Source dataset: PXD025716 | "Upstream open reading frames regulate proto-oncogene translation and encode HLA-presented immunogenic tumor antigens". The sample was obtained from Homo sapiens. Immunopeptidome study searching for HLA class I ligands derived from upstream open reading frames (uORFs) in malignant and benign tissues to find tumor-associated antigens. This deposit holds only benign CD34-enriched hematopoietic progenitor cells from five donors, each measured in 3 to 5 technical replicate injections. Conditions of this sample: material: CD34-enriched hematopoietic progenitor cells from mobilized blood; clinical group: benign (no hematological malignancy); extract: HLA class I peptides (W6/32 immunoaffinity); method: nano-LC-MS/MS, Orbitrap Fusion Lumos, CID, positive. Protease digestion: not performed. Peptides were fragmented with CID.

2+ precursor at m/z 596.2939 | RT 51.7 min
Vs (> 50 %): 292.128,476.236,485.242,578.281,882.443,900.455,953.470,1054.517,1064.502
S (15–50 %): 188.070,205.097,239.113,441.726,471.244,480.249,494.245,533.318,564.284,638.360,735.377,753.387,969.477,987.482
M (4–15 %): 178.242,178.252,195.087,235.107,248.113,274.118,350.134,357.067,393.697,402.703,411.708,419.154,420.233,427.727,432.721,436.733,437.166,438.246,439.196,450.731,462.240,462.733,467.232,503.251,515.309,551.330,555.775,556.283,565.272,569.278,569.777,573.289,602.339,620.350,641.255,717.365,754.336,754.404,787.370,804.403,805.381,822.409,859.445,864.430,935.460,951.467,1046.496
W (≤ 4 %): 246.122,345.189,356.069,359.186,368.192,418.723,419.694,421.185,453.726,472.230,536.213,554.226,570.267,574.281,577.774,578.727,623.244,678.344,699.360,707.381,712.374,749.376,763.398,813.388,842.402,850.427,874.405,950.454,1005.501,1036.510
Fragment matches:
205.10 y1+
292.13 y2+
439.20 y3+
554.23 y4+
641.26 y5+
754.34 y6+
953.47 y8+
1054.52 y9+
239.11 b2+
438.25 b4+
551.33 b5+
638.36 b6+
753.39 b7+
900.46 b8+
450.73 b8++
987.48 b9+
494.25 b9++
274.12 y2-H2O+
421.19 y3-H2O+
536.21 y4-H2O+
623.24 y5-H2O+
864.43 y7-H2O+
935.46 y8-H2O+
1036.51 y9-H2O+
420.23 b4-H2O+
533.32 b5-H2O+
620.35 b6-H2O+
735.38 b7-H2O+
368.19 b7-H2O++
969.48 b9-H2O+
485.24 b9-H2O++
235.11 int. FS
350.13 int. SDF
437.17 int. SDFS
Peptide: HTAKISDFSW
Probability correct: 0.99
Could also be: n/a
Formula: C55H78N14O16
Calculated mass: 1190.5720 Da
Mass error: +1.0 ppm
Intensity explained: 49%
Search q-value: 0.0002